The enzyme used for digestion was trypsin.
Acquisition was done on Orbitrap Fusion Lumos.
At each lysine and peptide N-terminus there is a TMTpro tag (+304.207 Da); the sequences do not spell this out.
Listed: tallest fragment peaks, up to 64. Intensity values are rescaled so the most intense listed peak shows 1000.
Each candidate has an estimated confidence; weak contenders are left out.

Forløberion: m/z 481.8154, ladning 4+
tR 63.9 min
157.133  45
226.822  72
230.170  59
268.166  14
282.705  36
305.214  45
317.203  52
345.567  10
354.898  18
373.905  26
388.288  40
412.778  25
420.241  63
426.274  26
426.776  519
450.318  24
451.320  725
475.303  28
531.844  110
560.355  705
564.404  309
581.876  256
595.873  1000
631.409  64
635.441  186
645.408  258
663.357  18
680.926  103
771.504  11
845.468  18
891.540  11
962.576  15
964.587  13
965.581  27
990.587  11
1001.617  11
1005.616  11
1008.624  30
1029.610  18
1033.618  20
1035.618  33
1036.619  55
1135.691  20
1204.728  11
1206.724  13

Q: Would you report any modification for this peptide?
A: No reportable modification.

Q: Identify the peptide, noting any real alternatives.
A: DKPLGAVALK 99%

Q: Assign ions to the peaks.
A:
  268.17 internal PLG
  282.71 y2²⁺
  305.21 cleaved tag
  420.24 b1
  426.78 b2²⁺
  451.32 y1
  475.30 b3²⁺
  531.84 b4²⁺
  560.36 b5²⁺
  564.40 y2
  595.87 b6²⁺
  635.44 y3
  645.41 b7²⁺
  680.93 b8²⁺

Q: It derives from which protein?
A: Maltose/maltodextrin-binding periplasmic protein (malE, P0AEX9, Escherichia coli), residues 322 to 331.

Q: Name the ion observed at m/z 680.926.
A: What appears at m/z 680.926 is b8²⁺, namely the first 8 residues (DKPLGAVA), charge 2+.

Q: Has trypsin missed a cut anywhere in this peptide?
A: Zero.

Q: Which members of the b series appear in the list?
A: b1, b2, b3, b4, b5, b6, b7 and b8.